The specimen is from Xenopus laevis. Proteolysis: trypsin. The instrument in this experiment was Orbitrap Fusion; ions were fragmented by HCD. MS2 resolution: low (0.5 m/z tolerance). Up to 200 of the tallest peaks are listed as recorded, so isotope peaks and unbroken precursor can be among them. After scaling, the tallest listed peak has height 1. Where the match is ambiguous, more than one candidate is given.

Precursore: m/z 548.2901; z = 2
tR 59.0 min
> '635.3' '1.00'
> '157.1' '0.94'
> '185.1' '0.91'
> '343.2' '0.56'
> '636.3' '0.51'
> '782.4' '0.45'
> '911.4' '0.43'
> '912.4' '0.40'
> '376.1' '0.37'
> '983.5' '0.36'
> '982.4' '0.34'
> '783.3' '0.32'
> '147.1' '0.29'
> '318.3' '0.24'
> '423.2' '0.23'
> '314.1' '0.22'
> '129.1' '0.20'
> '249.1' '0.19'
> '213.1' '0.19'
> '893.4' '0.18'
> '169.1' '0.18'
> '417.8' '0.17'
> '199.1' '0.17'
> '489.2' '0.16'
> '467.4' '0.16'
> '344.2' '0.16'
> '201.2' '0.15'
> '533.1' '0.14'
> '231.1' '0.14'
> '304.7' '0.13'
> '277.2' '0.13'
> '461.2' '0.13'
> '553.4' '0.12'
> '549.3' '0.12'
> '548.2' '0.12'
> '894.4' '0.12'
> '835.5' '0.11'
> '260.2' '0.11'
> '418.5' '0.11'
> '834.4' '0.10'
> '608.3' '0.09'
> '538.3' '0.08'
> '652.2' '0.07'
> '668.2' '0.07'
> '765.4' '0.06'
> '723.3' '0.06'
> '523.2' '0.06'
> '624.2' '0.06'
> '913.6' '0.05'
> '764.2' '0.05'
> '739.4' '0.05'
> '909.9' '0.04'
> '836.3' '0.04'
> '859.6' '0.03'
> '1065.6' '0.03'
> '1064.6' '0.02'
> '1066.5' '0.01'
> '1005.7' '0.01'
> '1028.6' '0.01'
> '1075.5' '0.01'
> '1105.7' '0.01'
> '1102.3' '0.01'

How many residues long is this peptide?
Residues: 9.

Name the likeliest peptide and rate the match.
LAEFPDYLK
Assignment confidence: near certain, 99%

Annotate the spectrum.
y1 = 147.1, y2 = 260.2, y3 = 423.2, y4 = 538.3, y5 = 635.3, y5^2 = 318.3, y6 = 782.4, y7 = 911.4, y8 = 982.4, b2 = 185.1, b3 = 314.1, b4 = 461.2, b7 = 836.3, y1-H2O = 129.1, y6-H2O = 764.2, y6-NH3 = 765.4, y7-H2O = 893.4, a2 = 157.1, y5+i = 636.3

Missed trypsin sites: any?
No, none.

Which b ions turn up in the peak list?
b2, b3, b4 and b7.

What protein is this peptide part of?
Gem-associated protein 5-like isoform X1 (LOC108710817, A0A8J1MKQ4), residues 1430 to 1438; the same sequence is also encoded elsewhere (other genes: 1).